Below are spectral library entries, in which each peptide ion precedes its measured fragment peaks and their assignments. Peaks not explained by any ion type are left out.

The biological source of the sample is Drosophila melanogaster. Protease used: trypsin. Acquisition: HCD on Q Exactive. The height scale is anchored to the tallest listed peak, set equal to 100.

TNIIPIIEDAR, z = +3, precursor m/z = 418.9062
102.06 4% [imm. E],
158.09 7% [y1-NH3],
175.12 19% [y1],
183.15 12% [int(IP-CO)],
200.14 4% [int(NI-CO)],
211.14 8% [int(IP)],
216.10 53% [b2],
228.13 4% [int(NI)],
229.13 7% [y2-NH3],
246.16 100% [y2],
301.19 4% [a3],
311.17 4% [b3-H2O],
324.23 3% [int(IIP)],
329.18 55% [b3],
344.16 3% [y3-NH3],
361.18 18% [y3],
414.27 4% [a4],
442.27 16% [b4],
472.21 6% [y4-H2O],
490.23 40% [y4],
511.32 5% [a5],
522.29 4% [b5-NH3],
539.32 12% [b5],
603.31 38% [y5],
716.39 3% [y6],
813.44 5% [y7]
Confidence: confident